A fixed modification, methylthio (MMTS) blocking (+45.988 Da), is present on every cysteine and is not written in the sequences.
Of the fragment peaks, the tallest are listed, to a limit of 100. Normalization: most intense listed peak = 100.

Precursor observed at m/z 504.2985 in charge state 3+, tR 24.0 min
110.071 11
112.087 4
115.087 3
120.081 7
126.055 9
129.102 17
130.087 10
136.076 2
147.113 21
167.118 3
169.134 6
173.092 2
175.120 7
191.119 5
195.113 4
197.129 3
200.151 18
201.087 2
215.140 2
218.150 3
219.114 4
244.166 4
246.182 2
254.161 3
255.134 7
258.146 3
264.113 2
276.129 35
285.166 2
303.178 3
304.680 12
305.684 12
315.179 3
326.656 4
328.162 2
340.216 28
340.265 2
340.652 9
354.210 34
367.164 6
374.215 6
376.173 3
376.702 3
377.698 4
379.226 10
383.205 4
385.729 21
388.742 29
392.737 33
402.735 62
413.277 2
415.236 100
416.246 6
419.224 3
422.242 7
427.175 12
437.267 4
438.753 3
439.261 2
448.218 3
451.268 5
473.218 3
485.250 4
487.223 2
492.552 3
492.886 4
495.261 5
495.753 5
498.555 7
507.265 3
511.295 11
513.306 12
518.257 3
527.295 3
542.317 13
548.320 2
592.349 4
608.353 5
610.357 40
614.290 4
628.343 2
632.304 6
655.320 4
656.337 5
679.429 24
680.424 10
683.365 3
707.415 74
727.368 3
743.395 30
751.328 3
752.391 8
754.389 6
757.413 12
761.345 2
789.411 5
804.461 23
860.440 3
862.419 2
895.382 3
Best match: RPEKPVPPPPPTAK (99%)
Molecular formula: C70H115N19O18
Calculated mass: 1509.8667 Da
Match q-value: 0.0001
From protein: CD2-associated protein (Cd2ap, F1LRS8)
Protein positions: 412-425
Species: Rattus norvegicus
Neutral mass: 1509.874 Da
Residues whose order the peaks leave open: R1-P2, P11-T12
Marked peaks: 112.087: imm R-NH3; 129.102: y1-H2O; 130.087: y1-NH3; 147.113: y1; 218.150: y2; 254.161: b2; 304.680: b5^2; 305.684: y6^2; 354.210: b6^2; 383.205: b3; 402.735: b7^2; 416.246: y4; 451.268: b8^2; 511.295: b4; 513.306: y5; 548.320: b10^2; 592.349: y6-H2O; 608.353: b5; 610.357: y6; 679.429: a6; 707.415: b6; 804.461: b7

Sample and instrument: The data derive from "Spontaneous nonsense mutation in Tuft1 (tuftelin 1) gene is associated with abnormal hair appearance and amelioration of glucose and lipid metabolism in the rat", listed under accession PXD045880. The biological source of the sample is Rattus norvegicus. Conditions of this sample: strain: BXH6 recombinant inbred; material: liver; genotype: wild type. The proteins underwent trypsin digestion. Fragmentation by HCD; spectra measured on Orbitrap Exploris 480.